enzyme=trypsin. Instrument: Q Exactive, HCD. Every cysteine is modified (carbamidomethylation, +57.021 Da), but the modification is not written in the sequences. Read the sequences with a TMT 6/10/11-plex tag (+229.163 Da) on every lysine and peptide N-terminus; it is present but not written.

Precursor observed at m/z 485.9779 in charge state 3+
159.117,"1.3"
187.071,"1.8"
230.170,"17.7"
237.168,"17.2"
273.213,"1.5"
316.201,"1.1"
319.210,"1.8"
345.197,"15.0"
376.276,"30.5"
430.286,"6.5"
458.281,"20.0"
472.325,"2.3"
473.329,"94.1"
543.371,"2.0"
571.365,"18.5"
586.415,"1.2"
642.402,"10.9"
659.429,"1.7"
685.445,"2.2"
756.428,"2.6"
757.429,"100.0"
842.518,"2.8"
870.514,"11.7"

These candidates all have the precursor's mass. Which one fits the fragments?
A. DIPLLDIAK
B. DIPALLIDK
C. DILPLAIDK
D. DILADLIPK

Answer: D
Number of matched b and y ions: 3 for A, 3 for B, 4 for C and 10 for D.

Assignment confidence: firm, 99%
Fragment annotation: 376.276 y1; 473.329 y2; 237.168 y2^2+; 586.415 y3; 345.197 b1; 458.281 b2; 571.365 b3; 642.402 b4; 757.429 b5; 870.514 b6; 430.286 a2; 543.371 a3; 842.518 a6; 187.071 int AD; 230.170 tag ion